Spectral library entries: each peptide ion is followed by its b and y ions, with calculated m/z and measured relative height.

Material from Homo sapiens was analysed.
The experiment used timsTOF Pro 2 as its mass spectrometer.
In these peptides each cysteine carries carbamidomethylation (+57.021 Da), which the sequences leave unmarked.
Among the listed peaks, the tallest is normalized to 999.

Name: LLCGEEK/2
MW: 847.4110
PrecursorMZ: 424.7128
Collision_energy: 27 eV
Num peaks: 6
276.155 630 y2
387.206 421 b3
405.198 862 y3
462.219 601 y4
622.250 999 y5
735.334 810 y6

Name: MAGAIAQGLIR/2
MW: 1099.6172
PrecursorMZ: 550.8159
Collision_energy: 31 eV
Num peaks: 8
260.106 924 b3
458.309 622 y4
586.367 459 y5
657.404 999 y6
770.488 985 y7
841.525 678 y8
898.547 595 y9
969.584 301 y10

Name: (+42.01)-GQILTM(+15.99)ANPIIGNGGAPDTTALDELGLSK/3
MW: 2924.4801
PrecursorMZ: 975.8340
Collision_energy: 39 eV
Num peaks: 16
404.250 329 y4
473.266 492 y9²⁺
646.377 217 y6
680.354 999 y13²⁺
715.872 420 y14²⁺
744.383 597 y15²⁺
761.404 141 y7
858.426 101 y18²⁺
874.488 340 y8
945.525 214 y9
971.510 297 y20²⁺
1046.573 159 y10
1147.620 380 y11
1262.647 87 y12
1359.700 148 y13
1544.780 141 y16

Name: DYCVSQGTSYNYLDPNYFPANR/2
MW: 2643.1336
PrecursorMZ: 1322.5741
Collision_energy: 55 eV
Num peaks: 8
439.128 841 b3
457.252 338 y4
538.197 763 b4
753.287 999 b6
810.309 936 b7
978.479 661 y8
1093.506 511 y9
1161.452 661 b10

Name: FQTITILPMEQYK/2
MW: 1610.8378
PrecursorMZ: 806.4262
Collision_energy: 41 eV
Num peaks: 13
276.134 534 b2
377.182 360 b3
438.235 798 y3
490.266 507 b4
567.277 967 y4
698.318 486 y5
704.398 211 b6
795.371 587 y6
817.482 264 b7
908.455 555 y7
1021.539 671 y8
1122.586 999 y9
1235.670 53 y10

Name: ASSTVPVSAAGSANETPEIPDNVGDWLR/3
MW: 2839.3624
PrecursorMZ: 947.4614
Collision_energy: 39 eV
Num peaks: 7
347.156 999 b4
642.346 261 b7
800.415 382 b9
974.469 523 y8
1071.522 302 y9
1430.676 402 b16
1656.771 275 b18

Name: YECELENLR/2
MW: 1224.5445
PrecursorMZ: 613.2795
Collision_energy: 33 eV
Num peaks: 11
293.113 999 b2
402.246 641 y3
453.144 110 b3
531.289 699 y4
582.186 442 b4
644.373 547 y5
695.271 126 b5
773.415 179 y6
824.313 373 b6
933.446 668 y7
1062.488 347 y8

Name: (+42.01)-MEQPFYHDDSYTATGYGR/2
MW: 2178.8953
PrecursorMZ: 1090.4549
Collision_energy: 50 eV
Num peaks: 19
395.204 522 y3
431.159 712 b3
452.225 281 y4
528.212 844 b4
553.273 459 y5
624.310 356 y6
675.281 190 b5
725.358 999 y7
838.344 270 b6
888.421 396 y8
975.403 425 b7
975.453 431 y9
1090.430 643 b8
1090.480 844 y10
1205.457 672 b9
1205.507 304 y11
1342.566 545 y12
1505.629 195 y13
1652.698 390 y14

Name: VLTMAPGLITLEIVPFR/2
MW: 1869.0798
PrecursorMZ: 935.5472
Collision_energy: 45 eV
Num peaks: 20
314.207 728 b3
419.240 675 y3
445.248 596 b4
516.285 787 b5
518.309 986 y4
613.338 457 b6
631.393 463 y5
670.359 999 b7
760.435 761 y6
783.443 384 b8
873.519 509 y7
974.567 609 y8
997.575 522 b10
1087.651 569 y9
1200.735 384 y10
1257.757 390 y11
1352.786 331 b13
1354.809 767 y12
1425.846 457 y13
1695.975 437 b16